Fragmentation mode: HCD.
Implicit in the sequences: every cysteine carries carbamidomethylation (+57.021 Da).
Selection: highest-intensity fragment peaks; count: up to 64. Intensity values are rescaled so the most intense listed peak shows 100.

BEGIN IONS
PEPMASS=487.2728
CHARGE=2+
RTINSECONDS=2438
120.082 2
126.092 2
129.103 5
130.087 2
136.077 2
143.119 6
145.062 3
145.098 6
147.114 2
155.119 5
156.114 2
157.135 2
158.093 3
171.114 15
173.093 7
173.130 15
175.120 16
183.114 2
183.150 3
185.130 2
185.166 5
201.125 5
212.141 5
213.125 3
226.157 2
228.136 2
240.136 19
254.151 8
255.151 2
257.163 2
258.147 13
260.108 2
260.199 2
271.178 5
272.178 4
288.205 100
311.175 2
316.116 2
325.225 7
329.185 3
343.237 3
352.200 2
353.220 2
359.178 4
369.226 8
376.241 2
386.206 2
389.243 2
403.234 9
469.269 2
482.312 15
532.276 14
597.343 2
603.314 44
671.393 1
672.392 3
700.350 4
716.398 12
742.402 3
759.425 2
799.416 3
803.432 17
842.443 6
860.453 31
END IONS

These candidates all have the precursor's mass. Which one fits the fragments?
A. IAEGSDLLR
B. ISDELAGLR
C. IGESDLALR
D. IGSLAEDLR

The answer is D, IGSLAEDLR. Matching the b and y ions to the spectrum gives 5 for A, 5 for B, 6 for C and 10 for D.

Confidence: near certain
Annotated peaks: 143.119 [a2]; 145.062 [int(GS)]; 157.135 [int(LA-CO)]; 158.093 [y1-NH3]; 171.114 [b2]; 173.130 [int(SL-CO)]; 175.120 [y1]; 183.114 [int(SL-H2O)]; 185.130 [int(LA)]; 201.125 [int(SL)]; 240.136 [b3-H2O]; 258.147 [b3]; 271.178 [y2-NH3]; 288.205 [y2]; 316.116 [int(AED)]; 329.185 [int(GSLA)]; 353.220 [b4-H2O]; 386.206 [y3-NH3]; 403.234 [y3]; 532.276 [y4]; 603.314 [y5]; 716.398 [y6]; 803.432 [y7]; 842.443 [y8-H2O]; 860.453 [y8]